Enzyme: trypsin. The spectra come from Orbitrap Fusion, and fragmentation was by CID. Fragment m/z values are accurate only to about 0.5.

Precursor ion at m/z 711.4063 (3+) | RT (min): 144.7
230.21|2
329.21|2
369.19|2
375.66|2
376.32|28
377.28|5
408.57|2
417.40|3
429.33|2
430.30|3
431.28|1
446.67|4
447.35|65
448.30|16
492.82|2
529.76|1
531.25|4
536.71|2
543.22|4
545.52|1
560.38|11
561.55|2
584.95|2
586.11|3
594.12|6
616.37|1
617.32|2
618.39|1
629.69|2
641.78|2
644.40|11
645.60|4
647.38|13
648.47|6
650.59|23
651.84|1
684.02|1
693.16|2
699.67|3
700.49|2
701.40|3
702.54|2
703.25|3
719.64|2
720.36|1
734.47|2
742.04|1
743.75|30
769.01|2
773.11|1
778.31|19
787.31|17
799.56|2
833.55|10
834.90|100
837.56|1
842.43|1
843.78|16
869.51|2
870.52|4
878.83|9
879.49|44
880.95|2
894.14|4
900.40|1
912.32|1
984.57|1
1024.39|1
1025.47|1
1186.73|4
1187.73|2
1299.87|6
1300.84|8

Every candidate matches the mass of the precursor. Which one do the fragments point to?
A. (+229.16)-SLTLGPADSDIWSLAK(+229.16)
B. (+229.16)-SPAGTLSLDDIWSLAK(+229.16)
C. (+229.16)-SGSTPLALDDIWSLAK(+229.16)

Choice A, (+229.16)-SLTLGPADSDIWSLAK(+229.16). The matched b and y ions number 14 for A, 11 for B and 11 for C.

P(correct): 99%
Labelled peaks:
y1	376.32
y1 isotope	377.28
y5^2+	417.40
y2	447.35
y2 isotope	448.30
y3	560.38
y3 isotope	561.55
b4	644.40
y4	647.38
y4 isotope	648.47
b11^2+	650.59
b5	701.40
b12^2+	743.75
b13-H2O^2+ or b13-NH3^2+	778.31
b13^2+	787.31
y5	833.55
b14-H2O^2+ or b14-NH3^2+	834.90
b14^2+	843.78
b15^2+	878.83
b8	984.57
b10	1186.73
b10 isotope	1187.73